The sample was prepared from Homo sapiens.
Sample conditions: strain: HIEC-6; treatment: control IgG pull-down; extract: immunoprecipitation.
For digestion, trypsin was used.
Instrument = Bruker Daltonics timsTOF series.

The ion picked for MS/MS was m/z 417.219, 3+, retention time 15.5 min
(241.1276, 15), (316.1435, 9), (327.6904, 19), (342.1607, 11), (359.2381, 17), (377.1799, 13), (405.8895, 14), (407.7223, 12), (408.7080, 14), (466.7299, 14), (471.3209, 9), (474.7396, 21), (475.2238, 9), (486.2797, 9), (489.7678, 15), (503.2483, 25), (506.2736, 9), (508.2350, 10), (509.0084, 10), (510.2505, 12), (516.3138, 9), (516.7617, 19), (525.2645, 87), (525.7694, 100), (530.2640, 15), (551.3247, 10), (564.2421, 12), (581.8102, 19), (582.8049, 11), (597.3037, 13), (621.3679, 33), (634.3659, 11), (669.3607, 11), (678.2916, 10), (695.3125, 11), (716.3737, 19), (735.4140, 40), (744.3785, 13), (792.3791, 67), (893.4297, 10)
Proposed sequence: SITRPNAGFMR
Confidence: 99%
Other contenders: none in contention
Elemental formula: C53H88N18O15S | Explained intensity: 45% | Species: Homo sapiens | Precursor neutral mass: 1248.635 Da
Assigned peaks:
- y9²⁺ iso1, 525.7694
- y9²⁺, 525.2645
- y7, 792.3791
- y8²⁺, 474.7396
- y10²⁺, 581.8102
- y9-NH3²⁺, 516.7617
- y4, 510.2505
- y6, 695.3125
- b6, 669.3607
- y6-NH3, 678.2916